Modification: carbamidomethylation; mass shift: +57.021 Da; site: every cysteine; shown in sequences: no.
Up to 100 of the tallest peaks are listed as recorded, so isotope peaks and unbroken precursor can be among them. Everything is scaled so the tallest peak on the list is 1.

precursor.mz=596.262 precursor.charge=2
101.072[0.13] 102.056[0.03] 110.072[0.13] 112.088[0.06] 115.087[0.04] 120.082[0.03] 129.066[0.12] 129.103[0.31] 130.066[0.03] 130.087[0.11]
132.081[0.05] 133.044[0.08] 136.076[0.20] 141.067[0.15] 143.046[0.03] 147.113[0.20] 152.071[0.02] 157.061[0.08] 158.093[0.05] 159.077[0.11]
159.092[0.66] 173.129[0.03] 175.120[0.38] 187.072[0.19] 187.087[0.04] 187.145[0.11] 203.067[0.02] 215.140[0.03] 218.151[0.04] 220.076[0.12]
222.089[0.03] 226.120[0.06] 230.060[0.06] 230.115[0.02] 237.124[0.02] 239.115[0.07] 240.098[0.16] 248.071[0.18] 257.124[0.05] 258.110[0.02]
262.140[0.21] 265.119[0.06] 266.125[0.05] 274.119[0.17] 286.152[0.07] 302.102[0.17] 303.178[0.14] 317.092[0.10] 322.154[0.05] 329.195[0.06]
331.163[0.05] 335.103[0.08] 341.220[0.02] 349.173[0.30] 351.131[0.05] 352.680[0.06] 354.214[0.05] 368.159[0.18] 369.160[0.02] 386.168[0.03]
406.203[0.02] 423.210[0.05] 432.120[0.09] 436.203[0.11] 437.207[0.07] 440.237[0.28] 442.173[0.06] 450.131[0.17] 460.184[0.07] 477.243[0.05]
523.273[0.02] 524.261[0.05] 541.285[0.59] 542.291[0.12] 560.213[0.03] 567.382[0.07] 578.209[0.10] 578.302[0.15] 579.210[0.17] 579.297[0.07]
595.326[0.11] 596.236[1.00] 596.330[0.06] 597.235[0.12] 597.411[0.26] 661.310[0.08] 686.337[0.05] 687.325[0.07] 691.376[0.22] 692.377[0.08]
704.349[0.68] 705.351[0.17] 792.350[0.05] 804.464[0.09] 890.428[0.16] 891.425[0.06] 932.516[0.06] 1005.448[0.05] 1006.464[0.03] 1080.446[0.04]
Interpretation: ADDWYTHQR
How sure: 99%
Other candidates: -
PTMs: none
Molecular formula: C52H70N16O17
Theoretical neutral mass: 1190.5105 Da
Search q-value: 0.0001
From protein: UDP-galactopyranose mutase (NCU01824, Q1K582)
Stretches of unproven order: A1-D2
Annotated peaks: Q immonium = 101.07 | H immonium = 110.07 | R-NH3 immonium = 112.09 | Y immonium = 136.08 | y1-NH3 = 158.09 | a2 = 159.08 | W immonium = 159.09 | y1 = 175.12 | b2 = 187.07 | YT-CO internal = 237.12 | TH internal = 239.12 | y4-H2O(2+) = 262.14 | YT internal = 265.12 | HQ internal = 266.13 | y2-NH3 = 286.15 | b3 = 302.10 | y2 = 303.18 | y5(2+) = 352.68 | y3-NH3 = 423.21 | y3 = 440.24 | y4-H2O = 523.27 | y4-NH3 = 524.26 | y4 = 541.29 | y4 isotope = 542.29 | y5-H2O = 686.34 | y5-NH3 = 687.33 | y5 = 704.35 | y5 isotope = 705.35 | y6 = 890.43 | y6 isotope = 891.43 | y7 = 1005.45

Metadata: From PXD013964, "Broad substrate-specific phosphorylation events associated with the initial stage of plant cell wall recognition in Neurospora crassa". The sample was taken from Neurospora crassa. Experimental condition: strain: FGSC 2489; genotype: wild type; medium: Vogel's salts, pre-grown on 2% sucrose; treatment: D-xylose; dose: 2 mM; time: 2 minute. The digestion used trypsin. MS/MS acquired on Q Exactive.